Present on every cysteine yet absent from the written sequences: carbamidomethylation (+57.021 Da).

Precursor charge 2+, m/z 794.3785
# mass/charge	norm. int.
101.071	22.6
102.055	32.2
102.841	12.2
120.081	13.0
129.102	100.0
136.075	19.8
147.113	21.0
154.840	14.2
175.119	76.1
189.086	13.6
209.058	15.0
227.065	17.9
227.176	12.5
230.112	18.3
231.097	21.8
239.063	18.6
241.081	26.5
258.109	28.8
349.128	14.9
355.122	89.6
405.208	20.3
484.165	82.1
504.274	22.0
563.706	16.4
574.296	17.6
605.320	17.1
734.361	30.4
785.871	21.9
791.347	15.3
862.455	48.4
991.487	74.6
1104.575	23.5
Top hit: [Gln->pyro-Glu]-QDQELEKETVTER
Match probability: 0.99
Mods: cyclisation to pyroglutamate on the N-terminus | Calculated monoisotopic mass: 1586.7424 Da | Neutral mass: 1586.742 Da | Stretches of unproven order: Q1-D2, T11-E12
Peak labels: y1 175.119; y3 405.208; y4 504.274; y5 605.320; y6 734.361; y7 862.455; y8 991.487; y9 1104.575; b2 227.065; b3 355.122; b4 484.165; b2-H2O 209.058; prec-NH3^2 785.871; internal ET 231.097; imm Q 101.071; imm E 102.055

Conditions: In terms of species, the sample is from Homo sapiens. Sample conditions: run type: fraction series; material: post-mortem brain tissue; clinical group: dementia; fraction: ERLIC fraction 15. Digest: trypsin. The method of fragmentation was HCD.